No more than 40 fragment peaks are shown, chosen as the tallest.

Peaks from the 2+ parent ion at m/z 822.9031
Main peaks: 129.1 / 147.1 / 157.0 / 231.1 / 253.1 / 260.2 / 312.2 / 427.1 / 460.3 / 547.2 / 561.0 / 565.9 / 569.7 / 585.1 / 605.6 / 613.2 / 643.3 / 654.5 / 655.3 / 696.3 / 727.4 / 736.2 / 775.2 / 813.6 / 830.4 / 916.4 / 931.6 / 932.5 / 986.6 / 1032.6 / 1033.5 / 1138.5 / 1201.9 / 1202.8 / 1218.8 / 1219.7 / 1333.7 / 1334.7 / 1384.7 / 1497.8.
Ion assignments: 147.1: a2 | 157.0: b2-H2O | 312.2: b3 | 427.1: b4 | 460.3: y4 | 547.2: y5 | 585.1: a5 | 613.2: b5 | 643.3: y6-NH3 | 696.3: b6-H2O | 736.2: y13^2+ or b14^2+ | 813.6: parent-H2O^2+ | 830.4: y8 | 931.6: y9 | 932.5: y9 iso1 | 1032.6: y10 | 1033.5: y10 iso1 | 1218.8: y11 | 1219.7: y11 iso1 | 1333.7: y12 | 1334.7: y12 iso1
Candidate: SSHDWTTGLLSPSTR, confident, 99%
Mods: none | Theoretical neutral mass: 1643.7903 Da | Error: +0.8 ppm | Matched intensity: 63% | Bonds covered: 7 of 14 | Protein's organism: Mus musculus | Observed mass: 1643.792 Da | Order not shown by the fragments: S1-H3, G8-L10, P12-R15

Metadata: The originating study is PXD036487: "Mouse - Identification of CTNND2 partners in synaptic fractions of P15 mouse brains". The sample was prepared from Mus musculus. The sample: strain: Swiss; material: brain synaptic membrane fraction; time: postnatal day 15. Proteins were subjected to digestion with trypsin. Instrument: Orbitrap Fusion (fragmentation by HCD). Fragment tolerance: 0.5 m/z.